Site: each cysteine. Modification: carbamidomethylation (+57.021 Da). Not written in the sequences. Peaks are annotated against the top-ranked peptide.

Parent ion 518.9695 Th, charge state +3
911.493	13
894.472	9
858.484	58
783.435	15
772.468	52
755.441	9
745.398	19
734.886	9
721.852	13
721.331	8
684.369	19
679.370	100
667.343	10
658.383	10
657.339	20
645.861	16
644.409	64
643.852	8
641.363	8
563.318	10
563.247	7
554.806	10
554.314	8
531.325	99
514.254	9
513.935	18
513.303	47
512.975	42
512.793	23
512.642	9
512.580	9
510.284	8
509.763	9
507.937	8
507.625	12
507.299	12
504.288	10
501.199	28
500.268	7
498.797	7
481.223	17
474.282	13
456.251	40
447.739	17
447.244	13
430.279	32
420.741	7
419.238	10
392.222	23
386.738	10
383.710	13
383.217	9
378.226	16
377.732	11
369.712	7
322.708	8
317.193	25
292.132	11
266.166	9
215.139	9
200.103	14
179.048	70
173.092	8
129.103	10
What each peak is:
317.193 → y3
430.279 → y4
531.325 → y5
266.166 → y5++
644.409 → y6
322.708 → y6++
772.468 → y7
386.738 → y7++
684.369 → b6
783.435 → b7
392.222 → b7++
911.493 → b8
456.251 → b8++
512.793 → b9++
563.318 → b10++
755.441 → y7-NH3
377.732 → y7-H2O++
378.226 → y7-NH3++
641.363 → y12-NH3++
667.343 → b6-NH3
383.217 → b7-H2O++
383.710 → b7-NH3++
894.472 → b8-NH3
447.244 → b8-H2O++
447.739 → b8-NH3++
554.314 → b10-H2O++
554.806 → b10-NH3++
215.139 → int IT
Top candidate: QKGLQEVQITLAAR (confidence 90%)
Mass error: -1.5 ppm
Residues the ladder does not order: Q1-E6, A12-R14

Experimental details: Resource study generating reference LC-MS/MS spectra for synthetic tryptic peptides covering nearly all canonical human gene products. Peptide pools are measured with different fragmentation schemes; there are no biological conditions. Fragmentation was done with HCD. The sample consists of synthetic peptides.